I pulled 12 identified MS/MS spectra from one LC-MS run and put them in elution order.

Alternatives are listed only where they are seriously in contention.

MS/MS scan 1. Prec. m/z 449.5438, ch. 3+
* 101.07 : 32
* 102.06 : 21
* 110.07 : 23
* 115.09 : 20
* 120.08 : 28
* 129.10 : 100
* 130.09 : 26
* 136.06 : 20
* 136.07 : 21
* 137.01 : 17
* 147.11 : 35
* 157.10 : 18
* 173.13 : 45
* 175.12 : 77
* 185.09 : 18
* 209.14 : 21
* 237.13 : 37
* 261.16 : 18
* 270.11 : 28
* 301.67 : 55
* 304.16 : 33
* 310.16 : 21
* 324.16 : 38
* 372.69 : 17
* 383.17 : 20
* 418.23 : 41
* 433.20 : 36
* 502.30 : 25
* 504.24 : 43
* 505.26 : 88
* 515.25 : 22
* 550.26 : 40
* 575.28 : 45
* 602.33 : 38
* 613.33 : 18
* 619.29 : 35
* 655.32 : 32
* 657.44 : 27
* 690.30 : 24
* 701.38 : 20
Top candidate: SLQEQADAAEER
Probability: 99%
Monoisotopic mass: 1345.6110 Da
Matched intensity: 27%
Explained peaks: 175.12: y1, 173.13: a2, 575.28: y5, 504.24: y4, 433.20: y3, 304.16: y2, 101.07: imm Q, 690.30: y6, 102.06: imm E

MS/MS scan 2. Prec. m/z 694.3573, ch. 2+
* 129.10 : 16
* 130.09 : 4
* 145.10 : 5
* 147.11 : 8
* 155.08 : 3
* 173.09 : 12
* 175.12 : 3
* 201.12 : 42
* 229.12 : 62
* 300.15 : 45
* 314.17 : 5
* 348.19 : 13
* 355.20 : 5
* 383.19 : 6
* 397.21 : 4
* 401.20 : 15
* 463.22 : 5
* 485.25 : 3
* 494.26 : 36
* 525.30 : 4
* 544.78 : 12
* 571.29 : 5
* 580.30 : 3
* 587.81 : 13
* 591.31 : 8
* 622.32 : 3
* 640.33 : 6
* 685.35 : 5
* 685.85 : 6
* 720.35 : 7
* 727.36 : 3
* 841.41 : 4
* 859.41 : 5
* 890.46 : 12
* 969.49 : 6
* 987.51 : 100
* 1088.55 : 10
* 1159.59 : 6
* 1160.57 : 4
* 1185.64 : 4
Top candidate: DLATPGLEKDSGGK
Probability: 99%
Monoisotopic mass: 1386.6991 Da
Matched intensity: 91%
Explained peaks: 987.51: y10, 229.12: b2, 300.15: b3, 201.12: a2, 494.26: y10++, 129.10: y1-H2O, 401.20: b4, 348.19: y4, 890.46: y9, 544.78: y11++, 173.09: AT internal, 1088.55: y11, 591.31: y6, 147.11: y1, 720.35: y7, 1159.59: y12, 640.33: PGLEKD internal, 969.49: y10-H2O, 383.19: b4-H2O, 685.85: prec-H2O++ 13C, 463.22: y5, 571.29: y12-H2O++, 685.35: prec-H2O++, 145.10: AT-CO internal, 130.09: y1-NH3, 525.30: PGLEK internal, 397.21: PGLE internal, 485.25: y10-H2O++, 155.08: PG internal, 580.30: y12++

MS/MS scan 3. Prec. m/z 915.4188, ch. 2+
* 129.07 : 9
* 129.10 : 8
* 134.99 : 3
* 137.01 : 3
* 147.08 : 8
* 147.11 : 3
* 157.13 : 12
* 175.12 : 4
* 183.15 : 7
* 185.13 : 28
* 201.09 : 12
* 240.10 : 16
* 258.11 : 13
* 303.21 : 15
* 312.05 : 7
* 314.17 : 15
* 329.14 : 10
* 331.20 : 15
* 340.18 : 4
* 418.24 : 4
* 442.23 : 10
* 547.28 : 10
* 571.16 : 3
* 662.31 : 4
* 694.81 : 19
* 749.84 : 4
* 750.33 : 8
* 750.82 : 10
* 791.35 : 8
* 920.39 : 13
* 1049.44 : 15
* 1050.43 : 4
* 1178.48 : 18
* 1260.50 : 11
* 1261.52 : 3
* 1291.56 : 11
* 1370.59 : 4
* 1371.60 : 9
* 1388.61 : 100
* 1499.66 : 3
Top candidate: IAEQPLEEEEDEDRK
Probability: 90%
Monoisotopic mass: 1828.8327 Da
Matched intensity: 84%
Explained peaks: 1388.61: y11, 185.13: b2, 694.81: y11++, 1178.48: y9, 240.10: EQ-H2O internal, 1049.44: y8, 303.21: y2, 314.17: b3, 920.39: y7, 258.11: EQ internal, 201.09: AE internal, 157.13: a2, 1291.56: y10, 442.23: b4, 547.28: y4, 329.14: AEQ internal, 750.82: y12-NH3++ 13C, 1371.60: y11-NH3, 750.33: y12-NH3++, 129.10: y1-H2O, 791.35: y6, 749.84: y12-H2O++, 340.18: PLE internal, 662.31: y5, 418.24: y3, 1370.59: y11-H2O, 1499.66: y12-NH3, 147.11: y1

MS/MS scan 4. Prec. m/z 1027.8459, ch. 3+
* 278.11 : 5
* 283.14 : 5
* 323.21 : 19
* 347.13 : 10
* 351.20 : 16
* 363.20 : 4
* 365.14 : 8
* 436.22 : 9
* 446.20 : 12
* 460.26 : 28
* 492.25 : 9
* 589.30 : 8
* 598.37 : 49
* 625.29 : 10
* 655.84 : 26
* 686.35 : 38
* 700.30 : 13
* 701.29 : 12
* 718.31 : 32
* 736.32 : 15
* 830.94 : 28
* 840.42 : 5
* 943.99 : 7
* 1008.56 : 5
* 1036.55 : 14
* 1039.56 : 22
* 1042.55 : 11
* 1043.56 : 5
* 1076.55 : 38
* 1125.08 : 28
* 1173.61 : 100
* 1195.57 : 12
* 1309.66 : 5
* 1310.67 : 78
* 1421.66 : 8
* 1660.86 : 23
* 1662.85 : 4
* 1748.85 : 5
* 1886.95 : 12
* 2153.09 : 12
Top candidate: YGGSVGSQPPPPAPEPGPVPSSPSQEPPTKR
Probability: 90%
Monoisotopic mass: 3080.5203 Da
Matched intensity: 78%
Explained peaks: 1173.61: y23++, 1310.67: y12, 598.37: y5, 1076.55: y21++, 718.31: b8-H2O, 460.26: PPPPA internal, 1125.08: y22++, 830.94: y16++, 655.84: y12++, 1660.86: y16, 1039.56: y9, 351.20: PGPV internal, 736.32: b8, 1886.95: y18, 1195.57: b13, 446.20: b5-H2O, 347.13: b4-H2O, 492.25: PPAPE internal, 589.30: PPPAPE internal, 365.14: b4, 1421.66: b15, 943.99: y18++, 1309.66: y26++, 278.11: b3, 363.20: PPPA internal

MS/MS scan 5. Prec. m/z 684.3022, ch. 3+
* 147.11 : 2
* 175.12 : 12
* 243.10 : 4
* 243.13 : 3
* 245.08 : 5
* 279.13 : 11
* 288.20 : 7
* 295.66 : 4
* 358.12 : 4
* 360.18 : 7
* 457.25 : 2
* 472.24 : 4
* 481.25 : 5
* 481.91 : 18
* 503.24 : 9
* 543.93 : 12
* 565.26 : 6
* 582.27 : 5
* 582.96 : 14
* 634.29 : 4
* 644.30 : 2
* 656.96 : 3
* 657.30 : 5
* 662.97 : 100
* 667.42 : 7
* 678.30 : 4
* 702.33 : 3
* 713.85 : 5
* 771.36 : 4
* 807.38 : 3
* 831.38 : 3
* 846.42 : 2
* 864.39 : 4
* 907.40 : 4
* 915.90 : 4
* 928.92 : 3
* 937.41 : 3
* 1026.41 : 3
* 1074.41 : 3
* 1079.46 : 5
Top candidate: [+42.0106]-AEDADM[+15.9949]RNELEEMQRR
Probability: 90%
Monoisotopic mass: 2049.8844 Da
Matched intensity: 52%
Explained peaks: 662.97: prec-CH4SO+++, 175.12: y1, 360.18: y5++, 565.26: y13+++, 481.25: y7++, 472.24: y7-H2O++, 358.12: b3, 243.10: b2, 295.66: y4++, 678.30: prec-H2O+++, 1026.41: b9-CH4SO, 702.33: y5-NH3, 831.38: y6-NH3

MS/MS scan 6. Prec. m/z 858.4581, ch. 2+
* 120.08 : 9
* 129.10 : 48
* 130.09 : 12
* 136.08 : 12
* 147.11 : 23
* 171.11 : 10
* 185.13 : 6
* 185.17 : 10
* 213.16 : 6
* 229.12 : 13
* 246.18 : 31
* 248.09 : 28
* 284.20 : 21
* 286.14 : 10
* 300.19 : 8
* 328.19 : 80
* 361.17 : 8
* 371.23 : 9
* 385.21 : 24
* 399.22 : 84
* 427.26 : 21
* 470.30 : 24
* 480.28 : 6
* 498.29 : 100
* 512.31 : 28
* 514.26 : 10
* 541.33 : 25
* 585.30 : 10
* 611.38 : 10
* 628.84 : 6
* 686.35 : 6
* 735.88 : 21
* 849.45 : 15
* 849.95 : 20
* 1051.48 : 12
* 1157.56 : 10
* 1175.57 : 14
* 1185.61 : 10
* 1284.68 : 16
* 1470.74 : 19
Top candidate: REEVATKEELVADVK
Probability: 99%
Monoisotopic mass: 1714.9101 Da
Matched intensity: 46%
Explained peaks: 399.22: LVAD internal, 129.10: y1-H2O, 246.18: y2, 385.21: VADV internal, 147.11: y1, 284.20: LVA internal, 735.88: b13++, 849.95: prec-NH3++, 1470.74: b13, 1284.68: b11, 849.45: prec-H2O++, 130.09: y1-NH3, 585.30: b5, 286.14: VAD internal, 514.26: b4, 1185.61: b10, 686.35: b6

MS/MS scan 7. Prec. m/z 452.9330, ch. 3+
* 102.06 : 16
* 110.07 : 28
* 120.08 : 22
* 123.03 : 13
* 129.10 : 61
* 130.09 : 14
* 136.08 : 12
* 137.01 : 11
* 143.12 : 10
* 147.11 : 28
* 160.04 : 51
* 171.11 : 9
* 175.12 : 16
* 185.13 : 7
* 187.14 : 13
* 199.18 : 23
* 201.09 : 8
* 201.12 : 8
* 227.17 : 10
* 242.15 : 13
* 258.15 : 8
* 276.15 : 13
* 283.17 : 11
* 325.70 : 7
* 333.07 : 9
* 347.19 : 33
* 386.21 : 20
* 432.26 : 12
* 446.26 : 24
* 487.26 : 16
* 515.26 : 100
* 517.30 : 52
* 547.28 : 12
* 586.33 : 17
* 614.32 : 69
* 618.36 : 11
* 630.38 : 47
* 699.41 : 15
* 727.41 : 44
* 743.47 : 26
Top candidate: RTQEVLLAVAEK
Probability: 99%
Monoisotopic mass: 1355.7773 Da
Matched intensity: 74%
Explained peaks: 515.26: b4, 614.32: b5, 129.10: y1-H2O, 517.30: y5, 630.38: y6, 727.41: b6, 347.19: y3, 147.11: y1, 743.47: y7, 446.26: y4, 199.18: LL-CO internal, 386.21: b3, 586.33: a5, 487.26: a4, 102.06: imm E, 699.41: a6, 130.09: y1-NH3, 276.15: y2, 242.15: AVA internal, 227.17: LL internal, 143.12: AV-CO internal, 171.11: AV internal, 201.09: AE internal, 185.13: LA internal

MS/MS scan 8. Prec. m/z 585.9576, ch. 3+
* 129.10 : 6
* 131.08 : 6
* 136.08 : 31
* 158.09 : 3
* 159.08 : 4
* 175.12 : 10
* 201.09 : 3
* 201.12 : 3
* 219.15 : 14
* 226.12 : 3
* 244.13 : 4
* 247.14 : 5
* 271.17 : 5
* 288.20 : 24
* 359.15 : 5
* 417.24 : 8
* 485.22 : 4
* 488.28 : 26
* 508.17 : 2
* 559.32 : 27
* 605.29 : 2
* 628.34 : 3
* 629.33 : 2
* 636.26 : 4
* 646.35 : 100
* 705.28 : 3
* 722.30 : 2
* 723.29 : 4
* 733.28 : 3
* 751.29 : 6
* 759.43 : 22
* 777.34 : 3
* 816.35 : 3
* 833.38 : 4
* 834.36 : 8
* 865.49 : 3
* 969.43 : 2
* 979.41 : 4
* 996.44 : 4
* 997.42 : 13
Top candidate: VFDKDGNGYISAAELR isolated at M+1
Probability: 90%
Monoisotopic mass: 1753.8635 Da
Matched intensity: 83%
Explained peaks: 646.35: y6, 136.08: imm Y, 559.32: y5, 488.28: y4, 288.20: y2, 759.43: y7, 219.15: a2, 175.12: y1, 417.24: y3, 131.08: SA-CO internal, 247.14: b2, 271.17: y2-NH3, 359.15: DKD internal, 833.38: b8, 979.41: b9-NH3, 159.08: SA internal, 996.44: b9, 244.13: DK internal, 628.34: y6-H2O, 201.12: IS internal, 816.35: b8-NH3, 201.09: AE internal, 158.09: y1-NH3, 629.33: y6-NH3, 605.29: b5

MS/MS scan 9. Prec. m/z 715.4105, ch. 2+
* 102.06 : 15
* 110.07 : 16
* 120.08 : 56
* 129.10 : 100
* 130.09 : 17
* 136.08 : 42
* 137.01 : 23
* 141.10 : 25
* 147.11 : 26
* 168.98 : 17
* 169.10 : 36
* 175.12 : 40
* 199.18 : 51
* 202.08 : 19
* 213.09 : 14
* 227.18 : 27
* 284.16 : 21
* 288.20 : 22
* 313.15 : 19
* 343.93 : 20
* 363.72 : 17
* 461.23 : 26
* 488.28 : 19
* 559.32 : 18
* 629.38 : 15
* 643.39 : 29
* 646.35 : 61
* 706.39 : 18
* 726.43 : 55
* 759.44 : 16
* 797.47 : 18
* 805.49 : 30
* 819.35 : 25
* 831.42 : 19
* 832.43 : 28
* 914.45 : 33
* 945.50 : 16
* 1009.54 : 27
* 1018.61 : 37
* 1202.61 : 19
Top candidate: GSPAVNVAVNVFKK
Probability: 90%
Monoisotopic mass: 1428.8089 Da
Matched intensity: 28%
Explained peaks: 129.10: y1-H2O, 120.08: imm F, 1018.61: y9, 805.49: y7, 643.39: y12++, 147.11: y1, 313.15: b4, 130.09: y1-NH3

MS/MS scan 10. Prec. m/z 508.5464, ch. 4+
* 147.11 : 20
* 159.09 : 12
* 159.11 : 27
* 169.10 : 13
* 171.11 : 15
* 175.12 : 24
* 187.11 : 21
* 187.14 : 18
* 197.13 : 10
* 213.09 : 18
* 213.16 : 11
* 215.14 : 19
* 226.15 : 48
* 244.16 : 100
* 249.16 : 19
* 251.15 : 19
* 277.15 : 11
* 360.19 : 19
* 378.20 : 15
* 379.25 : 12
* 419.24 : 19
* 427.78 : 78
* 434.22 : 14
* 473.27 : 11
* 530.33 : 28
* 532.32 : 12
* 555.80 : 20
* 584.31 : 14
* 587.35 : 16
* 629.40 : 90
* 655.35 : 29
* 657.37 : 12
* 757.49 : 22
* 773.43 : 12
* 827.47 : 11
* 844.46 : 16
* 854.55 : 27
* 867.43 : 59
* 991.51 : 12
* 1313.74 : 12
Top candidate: VSPAIHITAATDPKVEIIR
Probability: 90%
Monoisotopic mass: 2030.1524 Da
Matched intensity: 41%
Explained peaks: 629.40: y5, 427.78: y7++, 530.33: y4, 854.55: y7, 159.11: a2, 175.12: y1, 757.49: y6, 187.11: b2, 419.24: PAIH internal, 169.10: b2-H2O, 657.37: y12++, 379.25: y6++, 1313.74: y12, 532.32: PAIHI internal

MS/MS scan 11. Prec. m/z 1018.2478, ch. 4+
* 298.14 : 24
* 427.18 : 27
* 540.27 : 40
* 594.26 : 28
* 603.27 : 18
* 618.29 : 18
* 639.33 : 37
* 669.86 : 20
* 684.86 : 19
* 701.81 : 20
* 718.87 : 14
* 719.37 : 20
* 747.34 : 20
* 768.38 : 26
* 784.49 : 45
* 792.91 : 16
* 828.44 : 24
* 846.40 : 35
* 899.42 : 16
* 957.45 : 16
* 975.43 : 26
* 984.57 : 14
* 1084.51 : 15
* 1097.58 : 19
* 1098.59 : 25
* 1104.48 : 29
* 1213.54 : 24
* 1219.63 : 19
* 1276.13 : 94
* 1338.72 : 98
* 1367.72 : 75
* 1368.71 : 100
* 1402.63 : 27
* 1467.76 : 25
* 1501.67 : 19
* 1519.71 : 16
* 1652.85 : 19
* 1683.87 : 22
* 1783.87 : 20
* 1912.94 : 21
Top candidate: TEQKMEVEETAGSVPAEELVEMNAEPQEAEPAKELVK
Probability: 90%
Monoisotopic mass: 4068.9395 Da
Matched intensity: 63%
Explained peaks: 1338.72: y12, 1276.13: y23++, 784.49: y7, 540.27: PAEEL internal, 639.33: PAEELV internal, 846.40: b7, 1104.48: b9, 594.26: b10-H2O++, 427.18: PAEE internal, 1402.63: b13-H2O, 975.43: b8, 1467.76: y13, 298.14: PAE internal, 1912.94: y17, 669.86: y12++, 747.34: b6, 701.81: b13-H2O++, 1783.87: y16, 1652.85: y15, 1501.67: b14-H2O, 618.29: b5, 603.27: b10++, 1519.71: b14, 957.45: b8-H2O, 984.57: y9

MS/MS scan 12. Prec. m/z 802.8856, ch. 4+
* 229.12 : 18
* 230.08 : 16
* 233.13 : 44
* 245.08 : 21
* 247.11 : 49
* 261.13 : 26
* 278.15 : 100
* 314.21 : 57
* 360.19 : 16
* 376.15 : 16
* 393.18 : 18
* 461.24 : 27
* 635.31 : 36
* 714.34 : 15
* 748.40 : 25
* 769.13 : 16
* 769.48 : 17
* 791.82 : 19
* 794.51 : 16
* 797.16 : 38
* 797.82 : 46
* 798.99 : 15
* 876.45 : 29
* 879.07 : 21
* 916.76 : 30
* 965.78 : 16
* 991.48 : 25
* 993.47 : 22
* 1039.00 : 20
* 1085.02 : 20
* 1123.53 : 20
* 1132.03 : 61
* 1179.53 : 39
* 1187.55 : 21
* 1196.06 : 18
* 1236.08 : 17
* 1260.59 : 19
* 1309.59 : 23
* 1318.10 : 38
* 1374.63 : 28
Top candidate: TLVM[+15.9949]LDEQGEQLERIEEGMDQINKDMK
Probability: 99%
Monoisotopic mass: 3207.5098 Da
Matched intensity: 70%
Explained peaks: 278.15: y2, 1132.03: y19++, 314.21: b3, 247.11: VM[+15.9949] internal, 1179.53: y10, 1318.10: y22++, 635.31: y5, 916.76: y23+++, 876.45: y7, 1374.63: y23++, 461.24: b4, 261.13: y2-NH3, 991.48: y8, 748.40: y6, 1309.59: y22-NH3++, 1187.55: y20-NH3++, 879.07: y22+++, 245.08: DE internal, 1123.53: y19-NH3++, 1039.00: y17++, 393.18: y3, 229.12: LD internal, 1196.06: y20++, 376.15: y3-NH3, 360.19: LVM[+15.9949] internal

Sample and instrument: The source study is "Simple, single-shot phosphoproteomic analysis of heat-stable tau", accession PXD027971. Species in the dataset: Macaca mulatta and Rattus norvegicus. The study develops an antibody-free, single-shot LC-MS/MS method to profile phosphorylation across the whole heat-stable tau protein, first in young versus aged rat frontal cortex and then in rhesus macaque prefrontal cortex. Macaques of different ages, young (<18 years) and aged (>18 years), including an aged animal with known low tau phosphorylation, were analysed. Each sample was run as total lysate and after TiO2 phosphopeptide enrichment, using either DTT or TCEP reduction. Heat-stable (boiled, high salt, beta-mercaptoethanol) brain lysate; DTT or TCEP reduction, iodoacetamide alkylation, trypsin digestion, C18 desalting; total or TiO2-enriched phosphopeptides; nanoAcquity C18 140 min gradient, Q Exactive Plus, top-20 DDA HCD. Conditions of this sample: material: dorsolateral prefrontal cortex; time: 28.6 years of age; age group: aged; extract: heat-stable fraction, total lysate (unenriched). The enzyme used for digestion was trypsin.